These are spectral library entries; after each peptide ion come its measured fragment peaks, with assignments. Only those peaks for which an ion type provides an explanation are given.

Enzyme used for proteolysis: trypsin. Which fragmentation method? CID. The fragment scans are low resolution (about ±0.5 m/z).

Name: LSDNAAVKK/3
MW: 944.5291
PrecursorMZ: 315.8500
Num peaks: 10
129.09 3 y1-18
173.12 3 a2
201.03 5 b2
298.19 4 b3-18
307.33 14 y6-17^2+
373.34 35 y7^2+
416.84 100 y8^2+
445.31 3 y4
501.24 3 b5
502.31 1 b5 iso1
Confidence: 0.99

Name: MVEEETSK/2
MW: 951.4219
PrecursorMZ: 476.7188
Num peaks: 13
203.06 25 a2
231.04 16 b2
335.20 2 y3
360.12 4 b3
361.27 1 b3 iso1
464.24 3 y4
593.26 9 y5
594.27 2 y5 iso1
704.29 3 y6-18
722.31 100 y6
723.32 24 y6 iso1
821.41 14 y7
822.44 5 y7 iso1
Confidence: 0.99